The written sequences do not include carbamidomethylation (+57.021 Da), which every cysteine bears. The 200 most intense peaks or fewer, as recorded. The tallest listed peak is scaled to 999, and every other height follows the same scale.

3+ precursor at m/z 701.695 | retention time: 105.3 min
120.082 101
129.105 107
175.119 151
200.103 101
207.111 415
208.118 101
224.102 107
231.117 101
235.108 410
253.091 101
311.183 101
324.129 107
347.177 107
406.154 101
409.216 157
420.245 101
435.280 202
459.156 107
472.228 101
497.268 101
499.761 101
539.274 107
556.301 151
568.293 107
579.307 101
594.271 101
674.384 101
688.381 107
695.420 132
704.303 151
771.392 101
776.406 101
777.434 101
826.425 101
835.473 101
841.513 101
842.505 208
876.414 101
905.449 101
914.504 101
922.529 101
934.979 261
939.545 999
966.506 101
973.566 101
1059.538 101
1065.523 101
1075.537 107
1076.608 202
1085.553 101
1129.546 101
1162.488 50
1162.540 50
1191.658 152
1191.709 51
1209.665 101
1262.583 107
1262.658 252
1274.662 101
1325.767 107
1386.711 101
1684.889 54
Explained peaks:
- y7, 939.545
- a2, 207.111
- b2, 235.108
- y15(2+), 934.979
- y10, 1262.658
- y6, 842.505
- y3, 435.280
- y8, 1076.608
- y1, 175.119
- y5, 695.420
- int(ADH), 324.129
- y11(2+), 688.381
- imm. F, 120.082
- int(AQ), 200.103
- int(DH), 253.091
- y13-H2O(2+), 826.425
- y7-NH3, 922.529
Rank 1: SFAQM(ox)FIADHPFLFFIR (0.90)
Modifications: oxidation on M5
Molecular formula: C103H143N23O23S
Bond coverage: 9 of 16
Measured neutral mass: 2102.063 Da

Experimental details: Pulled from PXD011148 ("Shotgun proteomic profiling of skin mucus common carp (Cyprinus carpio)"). Source organism: Cyprinus carpio. Sample conditions: material: skin mucus; treatment: non-exposed control; group: non-exposed control. Protease for the digest: trypsin. Spectra from TripleTOF 5600.